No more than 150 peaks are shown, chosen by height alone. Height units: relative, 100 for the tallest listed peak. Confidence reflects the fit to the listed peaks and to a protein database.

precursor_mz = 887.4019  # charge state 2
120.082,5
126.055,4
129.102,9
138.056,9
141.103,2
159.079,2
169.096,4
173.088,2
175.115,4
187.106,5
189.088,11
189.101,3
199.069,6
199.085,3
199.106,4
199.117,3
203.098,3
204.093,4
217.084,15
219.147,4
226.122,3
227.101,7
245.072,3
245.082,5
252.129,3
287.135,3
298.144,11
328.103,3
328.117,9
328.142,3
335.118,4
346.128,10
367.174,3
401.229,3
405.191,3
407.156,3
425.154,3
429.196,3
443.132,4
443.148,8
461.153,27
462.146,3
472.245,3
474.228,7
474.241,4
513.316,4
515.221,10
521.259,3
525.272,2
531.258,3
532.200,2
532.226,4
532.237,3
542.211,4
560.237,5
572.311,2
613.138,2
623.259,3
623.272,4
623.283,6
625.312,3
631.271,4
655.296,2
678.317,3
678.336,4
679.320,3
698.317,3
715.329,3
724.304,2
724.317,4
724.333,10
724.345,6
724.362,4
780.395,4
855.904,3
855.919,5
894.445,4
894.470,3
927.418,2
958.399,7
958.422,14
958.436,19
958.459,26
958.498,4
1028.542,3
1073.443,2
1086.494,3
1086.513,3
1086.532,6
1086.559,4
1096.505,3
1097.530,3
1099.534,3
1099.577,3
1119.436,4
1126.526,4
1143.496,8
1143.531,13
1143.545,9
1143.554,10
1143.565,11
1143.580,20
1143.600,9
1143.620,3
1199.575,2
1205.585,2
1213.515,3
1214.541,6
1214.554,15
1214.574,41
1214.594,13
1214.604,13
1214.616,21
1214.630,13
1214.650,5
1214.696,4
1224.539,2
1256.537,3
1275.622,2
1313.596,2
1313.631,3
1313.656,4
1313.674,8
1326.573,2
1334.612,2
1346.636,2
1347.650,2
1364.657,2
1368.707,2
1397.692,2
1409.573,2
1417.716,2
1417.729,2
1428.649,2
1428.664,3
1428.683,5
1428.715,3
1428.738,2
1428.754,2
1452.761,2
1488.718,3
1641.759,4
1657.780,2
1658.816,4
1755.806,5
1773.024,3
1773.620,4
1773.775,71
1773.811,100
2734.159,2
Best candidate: DTEDVAGKAYTGREFD
Posterior probability: 99%
Runners-up: nothing close
Formula: C75H112N20O30
Theoretical neutral mass: 1772.7853 Da
Precursor mass error: +2.2 ppm
Matched intensity: 32%
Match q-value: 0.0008
Organism: Homo sapiens
Observed mass: 1772.789 Da
Peak assignments:
623.283  y5
724.333  y6
958.422  y8
1086.513  y9
1143.545  y10
1214.574  y11
1313.656  y12
1428.683  y13
217.084  b2
346.128  b3
461.153  b4
631.271  b6
1364.657  b13
1126.526  y10-NH3
1641.759  y15-NH3
199.069  b2-H2O
328.117  b3-H2O
443.148  b4-H2O
542.211  b5-H2O
1346.636  b13-H2O
189.088  a2
1773.811  prec
120.082  Imm-F
1347.650  b13-H2O iso1

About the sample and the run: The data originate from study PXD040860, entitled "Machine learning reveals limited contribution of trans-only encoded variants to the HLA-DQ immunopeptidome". Material from Homo sapiens was analysed. The sample: run type: fraction series; strain: IHW09090; material: HLA-homozygous B lymphoblastoid cells; medium: RPMI with 15% fetal bovine serum and sodium pyruvate; extract: HLA-DQ-bound peptides (SPVL3 antibody affinity eluate); fraction: RP-HPLC fraction 18. The peptides under study were measured in the absence of a protease digestion step. Spectra from TripleTOF 5600.